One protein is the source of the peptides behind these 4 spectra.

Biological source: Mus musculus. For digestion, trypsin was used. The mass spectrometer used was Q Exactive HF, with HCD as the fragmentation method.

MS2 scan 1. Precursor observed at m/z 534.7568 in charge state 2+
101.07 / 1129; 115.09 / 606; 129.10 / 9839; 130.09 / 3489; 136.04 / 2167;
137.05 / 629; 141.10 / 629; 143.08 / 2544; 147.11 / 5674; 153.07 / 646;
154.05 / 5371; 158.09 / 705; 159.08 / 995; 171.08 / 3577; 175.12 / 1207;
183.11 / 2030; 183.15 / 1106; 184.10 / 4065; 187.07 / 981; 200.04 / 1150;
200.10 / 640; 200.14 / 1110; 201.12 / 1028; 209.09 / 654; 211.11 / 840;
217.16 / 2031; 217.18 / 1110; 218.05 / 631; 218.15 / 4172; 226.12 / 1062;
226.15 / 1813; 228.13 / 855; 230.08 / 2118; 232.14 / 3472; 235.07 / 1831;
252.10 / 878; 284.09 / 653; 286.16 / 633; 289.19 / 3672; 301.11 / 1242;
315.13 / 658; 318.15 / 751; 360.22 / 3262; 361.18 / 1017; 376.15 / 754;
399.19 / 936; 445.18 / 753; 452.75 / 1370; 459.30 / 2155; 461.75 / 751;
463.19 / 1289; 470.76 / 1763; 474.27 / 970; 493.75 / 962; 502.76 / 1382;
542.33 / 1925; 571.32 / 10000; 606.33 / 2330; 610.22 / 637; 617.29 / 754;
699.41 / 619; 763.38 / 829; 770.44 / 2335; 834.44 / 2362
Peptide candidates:
1) SM(ox)K(succ)M(ox)VAAAK [99%]
Identified fragments:
- 147.11: y1+
- 218.15: y2+
- 289.19: y3+
- 360.22: y4+
- 459.30: y5+
- 606.33: y6+
- 834.44: y7+
- 235.07: b2+
- 463.19: b3+
- 610.22: b4+
- 129.10: y1-H2O+
- 130.09: y1-NH3+
- 200.14: y2-H2O+
- 201.12: y2-NH3+
- 542.33: y6-CH4SO+
- 770.44: y7-CH4SO+
- 171.08: b2-CH4SO+
- 399.19: b3-CH4SO+
- 445.18: b3-H2O+
- 502.76: precursor-CH4SO++
- 318.15: internal M(ox)VA

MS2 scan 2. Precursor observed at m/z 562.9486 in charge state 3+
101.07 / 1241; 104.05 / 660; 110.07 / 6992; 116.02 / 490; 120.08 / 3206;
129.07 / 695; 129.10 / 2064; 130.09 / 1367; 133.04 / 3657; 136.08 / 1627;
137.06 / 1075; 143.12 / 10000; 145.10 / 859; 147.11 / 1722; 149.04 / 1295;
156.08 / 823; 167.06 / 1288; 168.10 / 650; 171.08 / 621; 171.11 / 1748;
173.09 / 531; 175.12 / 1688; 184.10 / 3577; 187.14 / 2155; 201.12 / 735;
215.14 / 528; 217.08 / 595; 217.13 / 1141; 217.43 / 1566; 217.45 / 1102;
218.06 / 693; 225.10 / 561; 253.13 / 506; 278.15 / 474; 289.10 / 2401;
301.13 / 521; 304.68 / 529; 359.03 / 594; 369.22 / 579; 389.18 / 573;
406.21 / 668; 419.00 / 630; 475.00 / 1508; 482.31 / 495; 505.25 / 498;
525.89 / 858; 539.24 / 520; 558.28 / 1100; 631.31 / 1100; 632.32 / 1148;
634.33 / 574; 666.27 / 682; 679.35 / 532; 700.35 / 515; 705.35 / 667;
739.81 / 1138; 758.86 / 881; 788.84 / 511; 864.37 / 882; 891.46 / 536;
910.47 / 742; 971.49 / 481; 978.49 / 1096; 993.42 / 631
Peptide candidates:
1) GLC(cam)GAIHSSVAK(succ)QMK [99%]
Identified fragments:
- 147.11: y1+
- 278.15: y2+
- 406.21: y3+
- 634.33: y4+
- 705.35: y5+
- 891.46: y7+
- 978.49: y8+
- 558.28: y9++
- 758.86: y13++
- 171.11: b2+
- 129.10: y1-H2O+
- 130.09: y1-NH3+
- 389.18: y3-NH3+
- 143.12: a2+
- 289.10: internal C(cam)GA
- 101.07: immonium Q
- 104.05: immonium M
- 110.07: immonium H
- 133.04: immonium C(cam)

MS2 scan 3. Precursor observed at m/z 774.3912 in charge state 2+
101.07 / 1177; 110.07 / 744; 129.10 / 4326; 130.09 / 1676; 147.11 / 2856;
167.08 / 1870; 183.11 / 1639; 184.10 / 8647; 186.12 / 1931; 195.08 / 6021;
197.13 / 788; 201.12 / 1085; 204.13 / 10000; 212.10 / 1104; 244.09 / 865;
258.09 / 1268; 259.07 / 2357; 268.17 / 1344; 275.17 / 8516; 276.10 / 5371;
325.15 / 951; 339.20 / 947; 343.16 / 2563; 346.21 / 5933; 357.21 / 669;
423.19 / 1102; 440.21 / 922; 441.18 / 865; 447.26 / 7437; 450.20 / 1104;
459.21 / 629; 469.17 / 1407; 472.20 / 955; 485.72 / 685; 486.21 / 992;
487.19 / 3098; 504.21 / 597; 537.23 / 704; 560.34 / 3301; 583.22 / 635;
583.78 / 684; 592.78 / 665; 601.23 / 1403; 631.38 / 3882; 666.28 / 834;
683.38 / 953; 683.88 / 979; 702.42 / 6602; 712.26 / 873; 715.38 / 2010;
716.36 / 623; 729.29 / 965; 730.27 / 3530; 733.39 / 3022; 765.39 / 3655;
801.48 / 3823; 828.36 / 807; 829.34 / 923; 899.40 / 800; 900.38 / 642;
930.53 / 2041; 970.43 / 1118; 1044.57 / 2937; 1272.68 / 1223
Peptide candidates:
1) QM(ox)K(succ)NEVAALTAAGK [99%]
Identified fragments:
- 147.11: y1+
- 204.13: y2+
- 275.17: y3+
- 346.21: y4+
- 447.26: y5+
- 560.34: y6+
- 631.38: y7+
- 702.42: y8+
- 801.48: y9+
- 930.53: y10+
- 1044.57: y11+
- 1272.68: y12+
- 276.10: b2+
- 504.21: b3+
- 459.21: b7++
- 129.10: y1-H2O+
- 130.09: y1-NH3+
- 186.12: y2-H2O+
- 212.10: b2-CH4SO+
- 258.09: b2-H2O+
- 259.07: b2-NH3+
- 440.21: b3-CH4SO+
- 486.21: b3-H2O+
- 487.19: b3-NH3+
- 601.23: b4-NH3+
- 729.29: b5-H2O+
- 730.27: b5-NH3+
- 828.36: b6-H2O+
- 829.34: b6-NH3+
- 899.40: b7-H2O+
- 900.38: b7-NH3+
- 450.20: b7-H2O++
- 970.43: b8-H2O+
- 485.72: b8-H2O++
- 592.78: b10-H2O++
- 101.07: a1+
- 765.39: precursor-H2O++
- 244.09: internal NE
- 343.16: internal K(succ)N
- 357.21: internal AALT
- 472.20: internal K(succ)NE

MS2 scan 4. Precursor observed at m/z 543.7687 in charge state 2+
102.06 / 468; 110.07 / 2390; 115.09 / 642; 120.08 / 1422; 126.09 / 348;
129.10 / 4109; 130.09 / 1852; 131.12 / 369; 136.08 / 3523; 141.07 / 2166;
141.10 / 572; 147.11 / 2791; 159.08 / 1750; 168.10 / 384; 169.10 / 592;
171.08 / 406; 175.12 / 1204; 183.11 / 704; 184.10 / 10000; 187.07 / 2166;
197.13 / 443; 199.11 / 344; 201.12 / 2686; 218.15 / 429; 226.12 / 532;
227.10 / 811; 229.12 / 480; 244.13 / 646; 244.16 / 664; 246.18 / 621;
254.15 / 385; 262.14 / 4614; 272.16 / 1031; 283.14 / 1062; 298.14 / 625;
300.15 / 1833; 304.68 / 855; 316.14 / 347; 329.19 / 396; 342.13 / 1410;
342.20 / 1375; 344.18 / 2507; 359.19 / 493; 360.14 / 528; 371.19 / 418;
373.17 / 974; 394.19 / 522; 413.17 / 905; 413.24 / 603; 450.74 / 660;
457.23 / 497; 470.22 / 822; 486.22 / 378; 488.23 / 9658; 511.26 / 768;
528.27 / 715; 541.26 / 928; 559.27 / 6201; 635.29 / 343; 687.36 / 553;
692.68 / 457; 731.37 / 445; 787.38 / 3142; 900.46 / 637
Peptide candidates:
1) ADIK(succ)APEDK [99%]
Identified fragments:
- 147.11: y1+
- 262.14: y2+
- 488.23: y4+
- 559.27: y5+
- 787.38: y6+
- 394.19: y6++
- 900.46: y7+
- 450.74: y7++
- 187.07: b2+
- 300.15: b3+
- 528.27: b4+
- 129.10: y1-H2O+
- 130.09: y1-NH3+
- 244.13: y2-H2O+
- 373.17: y3-H2O+
- 470.22: y4-H2O+
- 541.26: y5-H2O+
- 159.08: a2+
- 272.16: a3+
- 141.10: internal AP-CO
- 169.10: internal AP
- 199.11: internal PE-CO
- 201.12: internal DI-CO
- 227.10: internal PE
- 229.12: internal DI
- 298.14: internal APE
- 342.13: internal PED
- 342.20: internal IK(succ)
- 413.17: internal APED
- 413.24: internal IK(succ)A
- 457.23: internal DIK(succ)
- 102.06: immonium E

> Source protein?
ATP synthase F(1) complex subunit gamma, mitochondrial (Atp5f1c, Q91VR2).

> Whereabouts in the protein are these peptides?
SMKMVAAAK (47-55), ADIKAPEDK (80-88), GLCGAIHSSVAKQMK (101-115), QMKNEVAALTAAGK (113-126).

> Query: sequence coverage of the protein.
The peptides include 44 of the 298 residues of the protein (15%).